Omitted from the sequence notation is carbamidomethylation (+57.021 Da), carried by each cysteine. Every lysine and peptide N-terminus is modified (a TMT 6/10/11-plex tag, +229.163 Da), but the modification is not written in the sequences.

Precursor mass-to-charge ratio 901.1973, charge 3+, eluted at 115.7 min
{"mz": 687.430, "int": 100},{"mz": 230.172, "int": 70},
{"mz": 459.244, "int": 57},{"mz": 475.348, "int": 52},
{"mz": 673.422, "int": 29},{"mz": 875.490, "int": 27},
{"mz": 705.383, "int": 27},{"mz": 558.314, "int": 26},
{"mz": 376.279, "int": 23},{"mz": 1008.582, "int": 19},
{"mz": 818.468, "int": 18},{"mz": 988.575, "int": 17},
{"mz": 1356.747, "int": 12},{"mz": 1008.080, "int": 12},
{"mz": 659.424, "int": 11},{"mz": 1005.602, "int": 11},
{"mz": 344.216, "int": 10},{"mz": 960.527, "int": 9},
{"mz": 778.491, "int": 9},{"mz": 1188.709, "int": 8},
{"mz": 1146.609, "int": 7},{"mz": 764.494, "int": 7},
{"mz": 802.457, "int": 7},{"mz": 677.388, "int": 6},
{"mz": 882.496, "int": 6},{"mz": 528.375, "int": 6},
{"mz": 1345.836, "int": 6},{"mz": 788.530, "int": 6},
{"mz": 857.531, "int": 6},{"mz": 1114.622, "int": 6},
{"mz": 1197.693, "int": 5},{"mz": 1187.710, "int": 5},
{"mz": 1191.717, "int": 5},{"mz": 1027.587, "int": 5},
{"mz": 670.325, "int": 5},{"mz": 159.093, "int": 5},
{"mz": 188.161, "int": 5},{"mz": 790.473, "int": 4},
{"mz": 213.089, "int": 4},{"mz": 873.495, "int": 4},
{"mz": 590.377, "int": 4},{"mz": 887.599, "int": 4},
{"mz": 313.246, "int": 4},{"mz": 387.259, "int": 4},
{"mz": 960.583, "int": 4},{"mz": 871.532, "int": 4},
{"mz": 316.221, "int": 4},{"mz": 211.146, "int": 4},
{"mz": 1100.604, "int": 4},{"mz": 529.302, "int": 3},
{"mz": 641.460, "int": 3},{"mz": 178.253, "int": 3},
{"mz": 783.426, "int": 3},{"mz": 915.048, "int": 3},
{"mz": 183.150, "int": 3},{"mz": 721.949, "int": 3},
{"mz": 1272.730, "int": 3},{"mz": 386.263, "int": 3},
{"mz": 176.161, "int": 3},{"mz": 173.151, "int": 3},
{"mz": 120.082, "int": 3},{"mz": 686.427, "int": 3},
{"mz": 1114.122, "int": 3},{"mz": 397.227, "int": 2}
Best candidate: NDVFLGLKPLWSADPDVK
P(correct): 99%
Modified residues: only the fixed ones; Share of listed intensity explained: 84%; From protein: DUF1330 domain-containing protein (Dhaf_0517, B8FUT8); Residues: 74-91; Taxon: Desulfitobacterium hafniense
Fragment matches: 376.279 is y1 | 475.348 is y2 | 590.377 is y3 | 687.430 is y4 | 802.457 is y5 | 873.495 is y6 | 960.527 is y7 | 1146.609 is y8 | 1356.747 is y10 | 344.216 is b1 | 459.244 is b2 | 558.314 is b3 | 705.383 is b4 | 818.468 is b5 | 875.490 is b6 | 988.575 is b7 | 1345.836 is b8 | 673.422 is b8++ | 721.949 is b9++ | 778.491 is b10++ | 871.532 is b11++ | 915.048 is b12++ | 1008.080 is b14++ | 1114.122 is b16++ | 316.221 is a1 | 677.388 is a4 | 790.473 is a5 | 960.583 is a7 | 183.150 is internal-PL-CO | 211.146 is internal-PL | 213.089 is internal-DP | 397.227 is internal-PLW | 528.375 is internal-GLK | 641.460 is internal-LGLK | 670.325 is internal-PLWSAD | 120.082 is imm(F) | 159.093 is imm(W) | 230.172 is intact tag | 1008.582 is b14++ 13C | 1114.622 is b16++ 13C

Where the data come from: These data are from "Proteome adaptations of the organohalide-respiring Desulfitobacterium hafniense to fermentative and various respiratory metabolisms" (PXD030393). Material from Desulfitobacterium hafniense DCB-2 was analysed. The sample: strain: DCB-2; material: cells; extract: OFF-Gel peptide fraction; fraction: 02. The sample was digested using trypsin. Peptides were fragmented with HCD and the spectra were recorded on Orbitrap Fusion Lumos.